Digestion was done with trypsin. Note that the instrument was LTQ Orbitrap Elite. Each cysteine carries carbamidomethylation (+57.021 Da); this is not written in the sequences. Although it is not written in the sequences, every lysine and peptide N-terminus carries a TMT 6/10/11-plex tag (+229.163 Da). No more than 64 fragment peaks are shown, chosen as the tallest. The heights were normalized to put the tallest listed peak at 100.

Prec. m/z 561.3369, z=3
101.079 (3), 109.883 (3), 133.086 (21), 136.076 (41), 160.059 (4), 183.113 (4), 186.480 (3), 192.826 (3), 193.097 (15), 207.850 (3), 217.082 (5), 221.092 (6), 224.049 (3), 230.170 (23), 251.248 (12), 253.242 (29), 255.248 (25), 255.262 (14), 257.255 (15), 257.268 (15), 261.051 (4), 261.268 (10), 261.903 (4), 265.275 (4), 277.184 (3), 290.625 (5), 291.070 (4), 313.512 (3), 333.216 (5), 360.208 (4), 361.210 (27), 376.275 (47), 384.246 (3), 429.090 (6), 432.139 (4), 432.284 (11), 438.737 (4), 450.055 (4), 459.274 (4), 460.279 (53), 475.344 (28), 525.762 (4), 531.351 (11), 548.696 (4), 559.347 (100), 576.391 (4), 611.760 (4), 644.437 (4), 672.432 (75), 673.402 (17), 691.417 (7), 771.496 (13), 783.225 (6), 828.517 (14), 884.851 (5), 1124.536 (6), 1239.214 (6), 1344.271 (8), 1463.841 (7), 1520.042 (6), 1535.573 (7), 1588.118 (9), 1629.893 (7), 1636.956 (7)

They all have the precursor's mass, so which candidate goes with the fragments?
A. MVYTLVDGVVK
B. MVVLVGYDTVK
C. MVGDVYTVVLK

B, i.e. MVVLVGYDTVK. A count of matched b and y ions gives 4 for A, 10 for B and 3 for C.

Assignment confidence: 99%
Fragment ions:
376.275 → y1
475.344 → y2
576.391 → y3
691.417 → y4
361.210 → b1
460.279 → b2
559.347 → b3
672.432 → b4
771.496 → b5
828.517 → b6
673.402 → y4-H2O
333.216 → a1
432.284 → a2
531.351 → a3
644.437 → a4
193.097 → int. GY-CO
217.082 → int. DT
221.092 → int. GY
136.076 → imm(Y)
230.170 → tag ion